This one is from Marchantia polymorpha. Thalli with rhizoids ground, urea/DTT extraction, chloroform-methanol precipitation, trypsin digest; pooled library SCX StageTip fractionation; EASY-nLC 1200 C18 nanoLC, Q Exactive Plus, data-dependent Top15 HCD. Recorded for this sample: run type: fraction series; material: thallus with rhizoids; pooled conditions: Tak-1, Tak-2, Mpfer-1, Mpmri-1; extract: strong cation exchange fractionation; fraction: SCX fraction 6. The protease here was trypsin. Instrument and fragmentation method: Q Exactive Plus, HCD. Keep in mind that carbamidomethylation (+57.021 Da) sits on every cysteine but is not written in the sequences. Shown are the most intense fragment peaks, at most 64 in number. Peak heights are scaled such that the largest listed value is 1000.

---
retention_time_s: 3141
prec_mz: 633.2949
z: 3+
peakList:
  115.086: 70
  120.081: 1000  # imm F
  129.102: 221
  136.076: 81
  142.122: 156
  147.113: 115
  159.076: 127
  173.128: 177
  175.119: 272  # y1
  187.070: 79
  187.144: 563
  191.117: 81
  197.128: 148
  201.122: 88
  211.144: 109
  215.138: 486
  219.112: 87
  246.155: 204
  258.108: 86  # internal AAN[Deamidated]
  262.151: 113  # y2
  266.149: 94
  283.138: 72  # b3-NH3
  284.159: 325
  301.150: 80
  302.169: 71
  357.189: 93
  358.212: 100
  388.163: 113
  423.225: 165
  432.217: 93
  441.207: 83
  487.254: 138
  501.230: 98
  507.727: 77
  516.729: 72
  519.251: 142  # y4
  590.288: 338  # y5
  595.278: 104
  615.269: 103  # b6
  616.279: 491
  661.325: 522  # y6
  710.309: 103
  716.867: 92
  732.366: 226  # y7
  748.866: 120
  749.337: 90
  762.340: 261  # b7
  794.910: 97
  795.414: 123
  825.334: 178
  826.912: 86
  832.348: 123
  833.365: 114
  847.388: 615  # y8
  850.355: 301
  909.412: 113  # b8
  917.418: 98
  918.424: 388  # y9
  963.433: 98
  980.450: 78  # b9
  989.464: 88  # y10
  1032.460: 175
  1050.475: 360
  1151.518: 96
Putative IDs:
1. GNKDEAFFAAN[Deamidated]AAAQESR, 99%
Chemical formula: C80H120N24O30 | Explained intensity: 38% | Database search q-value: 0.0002 | Precursor neutral mass: 1896.863 Da | Residues whose order the peaks leave open: G1-A6, Q15-E16